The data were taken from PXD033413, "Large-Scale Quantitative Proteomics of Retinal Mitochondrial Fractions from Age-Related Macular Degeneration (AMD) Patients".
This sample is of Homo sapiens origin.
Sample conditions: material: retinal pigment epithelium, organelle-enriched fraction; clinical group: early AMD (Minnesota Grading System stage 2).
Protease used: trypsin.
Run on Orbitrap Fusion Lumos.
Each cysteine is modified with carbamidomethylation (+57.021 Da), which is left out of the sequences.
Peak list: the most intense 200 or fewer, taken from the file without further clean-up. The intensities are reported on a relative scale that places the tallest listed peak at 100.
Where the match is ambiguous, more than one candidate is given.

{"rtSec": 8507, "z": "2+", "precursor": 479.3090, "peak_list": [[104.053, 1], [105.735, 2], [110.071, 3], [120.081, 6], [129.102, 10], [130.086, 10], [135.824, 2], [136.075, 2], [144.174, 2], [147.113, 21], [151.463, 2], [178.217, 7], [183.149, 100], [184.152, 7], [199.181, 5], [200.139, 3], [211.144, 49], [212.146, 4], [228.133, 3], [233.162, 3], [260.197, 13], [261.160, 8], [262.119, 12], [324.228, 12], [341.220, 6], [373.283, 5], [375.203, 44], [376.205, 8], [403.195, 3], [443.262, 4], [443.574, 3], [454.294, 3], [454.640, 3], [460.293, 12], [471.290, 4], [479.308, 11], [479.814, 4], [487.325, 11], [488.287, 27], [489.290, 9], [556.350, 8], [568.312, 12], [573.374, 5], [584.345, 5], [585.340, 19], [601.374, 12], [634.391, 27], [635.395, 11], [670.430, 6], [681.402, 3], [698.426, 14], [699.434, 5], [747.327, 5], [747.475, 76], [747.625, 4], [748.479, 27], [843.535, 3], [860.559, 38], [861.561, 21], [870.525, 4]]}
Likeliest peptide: PLLFNLIK 99%
Modified residues: none
Molecular formula: C48H80N10O10
Calculated mass: 956.6059 Da
Precursor mass error: -2.5 ppm
Intensity explained: 86%
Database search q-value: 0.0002
From protein: NLR family member X1 (NLRX1, Q86UT6)
Protein positions: 550-557
Species: Homo sapiens
Neutral mass: 956.603 Da
Specificity: one end was not made by the enzyme
Ions assigned: [(147.113, "y1"), (260.197, "y2"), (373.283, "y3"), (487.325, "y4"), (634.391, "y5"), (747.475, "y6"), (860.559, "y7"), (211.144, "b2"), (324.228, "b3"), (585.340, "b5"), (698.426, "b6"), (129.102, "y1-H2O"), (130.086, "y1-NH3"), (843.535, "y7-NH3"), (568.312, "b5-NH3"), (681.402, "b6-NH3"), (183.149, "a2"), (670.430, "a6"), (479.308, "precursor²⁺"), (200.139, "internal NL-CO"), (228.133, "internal NL"), (261.160, "internal LF"), (262.119, "internal FN"), (341.220, "internal NLI"), (375.203, "internal LFN"), (488.287, "internal LLFN"), (120.081, "imm F"), (184.152, "a2 isotope"), (212.146, "b2 isotope"), (376.205, "internal LFN isotope"), (479.814, "precursor²⁺ isotope"), (489.290, "internal LLFN isotope"), (635.395, "y5 isotope"), (699.434, "b6 isotope"), (748.479, "y6 isotope"), (861.561, "y7 isotope")]